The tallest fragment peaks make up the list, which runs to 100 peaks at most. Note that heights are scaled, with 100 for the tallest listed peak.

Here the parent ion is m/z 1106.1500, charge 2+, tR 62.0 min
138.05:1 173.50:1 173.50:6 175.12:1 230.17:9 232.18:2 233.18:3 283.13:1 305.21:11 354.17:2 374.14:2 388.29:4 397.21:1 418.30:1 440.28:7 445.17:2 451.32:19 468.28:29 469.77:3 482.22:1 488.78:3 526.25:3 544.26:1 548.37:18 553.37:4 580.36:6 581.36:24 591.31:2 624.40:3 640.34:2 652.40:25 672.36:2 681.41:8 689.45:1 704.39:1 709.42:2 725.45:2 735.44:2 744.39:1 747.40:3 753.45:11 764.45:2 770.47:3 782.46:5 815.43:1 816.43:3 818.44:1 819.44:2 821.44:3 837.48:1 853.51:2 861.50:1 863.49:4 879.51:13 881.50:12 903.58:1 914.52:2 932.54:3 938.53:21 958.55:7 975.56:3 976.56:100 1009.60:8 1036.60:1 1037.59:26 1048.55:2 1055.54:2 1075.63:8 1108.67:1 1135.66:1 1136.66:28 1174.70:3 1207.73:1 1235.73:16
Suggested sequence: (tmtpro)-YLATQGVVVPPTTEK(tmtpro)
Estimated confidence: confident
Elemental formula: C89[13C]14H169N19[15N]4O29; Calculated monoisotopic mass: 2210.2808 Da; Bonds covered: 14 of 14; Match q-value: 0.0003; Measured neutral mass: 2210.285 Da; Order not shown by the fragments: none
Peak identities: cleaved tag 305.21; internal PPTT 397.21; a1 440.28; y1 451.32; b1 468.28; internal PPTTE 526.25; a2 553.37; y2 580.36; b2 581.36; a3 624.40; b3 652.40; y3 681.41; a4 725.45; b4-H2O 735.44; b4 753.45; y4-H2O 764.45; y4 782.46; a5 853.51; y5-H2O 861.50; b5-H2O 863.49; y5 879.51; b5 881.50; b6 938.53; y6-H2O 958.55; y6 976.56; a7 1009.60; b7 1037.59; y7 1075.63; a8 1108.67; b8 1136.66; y8 1174.70; a9 1207.73; b9 1235.73

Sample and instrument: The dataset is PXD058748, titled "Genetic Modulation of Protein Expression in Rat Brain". Source organism: Rattus norvegicus. Conditions of this sample: material: whole brain. Protease used: trypsin. Mass spectrometer: Orbitrap Fusion. Fragmentation method: HCD.